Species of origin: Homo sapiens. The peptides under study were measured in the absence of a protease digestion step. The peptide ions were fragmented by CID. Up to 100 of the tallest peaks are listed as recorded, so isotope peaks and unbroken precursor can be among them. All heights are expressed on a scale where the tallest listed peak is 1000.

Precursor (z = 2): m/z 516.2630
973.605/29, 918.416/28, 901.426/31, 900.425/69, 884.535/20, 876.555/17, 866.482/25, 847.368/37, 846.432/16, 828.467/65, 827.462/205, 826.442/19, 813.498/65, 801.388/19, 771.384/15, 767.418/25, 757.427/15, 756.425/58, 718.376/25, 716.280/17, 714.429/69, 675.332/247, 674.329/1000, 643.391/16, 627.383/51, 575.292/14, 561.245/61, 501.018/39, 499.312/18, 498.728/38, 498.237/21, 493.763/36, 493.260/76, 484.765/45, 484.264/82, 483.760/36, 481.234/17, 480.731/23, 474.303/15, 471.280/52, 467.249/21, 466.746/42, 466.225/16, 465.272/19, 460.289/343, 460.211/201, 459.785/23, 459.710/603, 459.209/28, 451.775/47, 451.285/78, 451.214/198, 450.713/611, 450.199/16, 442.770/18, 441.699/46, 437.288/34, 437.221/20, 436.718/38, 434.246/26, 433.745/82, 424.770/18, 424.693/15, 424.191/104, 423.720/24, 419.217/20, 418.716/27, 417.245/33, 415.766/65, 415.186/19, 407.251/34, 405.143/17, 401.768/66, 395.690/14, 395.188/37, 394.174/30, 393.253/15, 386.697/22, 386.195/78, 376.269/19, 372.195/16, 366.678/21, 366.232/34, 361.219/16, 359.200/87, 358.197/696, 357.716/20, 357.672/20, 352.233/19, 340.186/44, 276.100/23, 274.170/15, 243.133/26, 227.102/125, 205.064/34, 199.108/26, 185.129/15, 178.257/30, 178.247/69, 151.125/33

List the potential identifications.
GM[+15.9949]AERIPEL
Confidence in the match: very high

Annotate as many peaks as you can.
674.329  b6
358.197  y3
450.713  b8++
675.332  b6 isotope
827.462  y7
451.214  b8++ isotope
227.102  internal-PE
359.200  y3 isotope
484.264  p-CH4SO++
386.195  b7++
900.425  b8
828.467  y7 isotope
561.245  b5
756.425  y6
471.280  y4
627.383  y5
484.765  p-CH4SO++ isotope
340.186  y3-H2O
205.064  b2
901.426  b8 isotope
199.108  internal-PE-CO
243.133  y2-H2O
276.100  b3
386.697  b7++ isotope
405.143  b4
757.427  y6 isotope
771.384  b7

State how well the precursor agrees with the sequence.
Error in ppm: -0.3 (calculated m/z 516.2631).